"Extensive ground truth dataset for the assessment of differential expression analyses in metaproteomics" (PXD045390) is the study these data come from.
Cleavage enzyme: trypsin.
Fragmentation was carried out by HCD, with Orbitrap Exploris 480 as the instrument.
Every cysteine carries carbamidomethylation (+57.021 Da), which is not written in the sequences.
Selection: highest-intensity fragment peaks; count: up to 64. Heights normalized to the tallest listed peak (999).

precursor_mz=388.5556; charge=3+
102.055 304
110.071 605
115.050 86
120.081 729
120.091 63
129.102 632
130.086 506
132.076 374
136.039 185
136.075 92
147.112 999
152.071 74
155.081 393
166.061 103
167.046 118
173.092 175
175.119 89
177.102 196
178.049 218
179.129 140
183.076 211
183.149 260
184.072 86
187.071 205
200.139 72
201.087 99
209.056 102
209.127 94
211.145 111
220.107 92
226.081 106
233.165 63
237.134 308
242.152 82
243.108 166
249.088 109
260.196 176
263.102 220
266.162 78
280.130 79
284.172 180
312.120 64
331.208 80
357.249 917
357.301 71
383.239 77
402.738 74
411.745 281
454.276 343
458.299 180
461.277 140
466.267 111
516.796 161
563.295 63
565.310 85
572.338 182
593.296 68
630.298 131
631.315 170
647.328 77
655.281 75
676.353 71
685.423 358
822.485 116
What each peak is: y1 +K 147.112, y2 +I 260.196, y3 +P 357.249, y3²⁺ 179.129, y4 +T 458.299, y5 +N 572.338, y6 +L 685.423, y7 +H 822.485, y7²⁺ 411.745, y8²⁺ +V 461.277, b2 +NQ 243.108, y1-H2O 129.102, y1-NH3 130.086, y7-H2O²⁺ 402.738, y9-NH3²⁺ 516.796, b2-NH3 226.081, imm H 110.071
Possible identities:
  NQVHLNTPIK (0.99)
Modified residues: none | Elemental formula: C51H86N16O15 | Monoisotopic mass: 1162.6459 Da | Error: -0.8 ppm | Explained intensity: 45% | Bond coverage: 8 of 9 | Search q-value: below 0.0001 | Observed mass: 1162.645 Da | Order not fixed by the main ion series: N1-Q2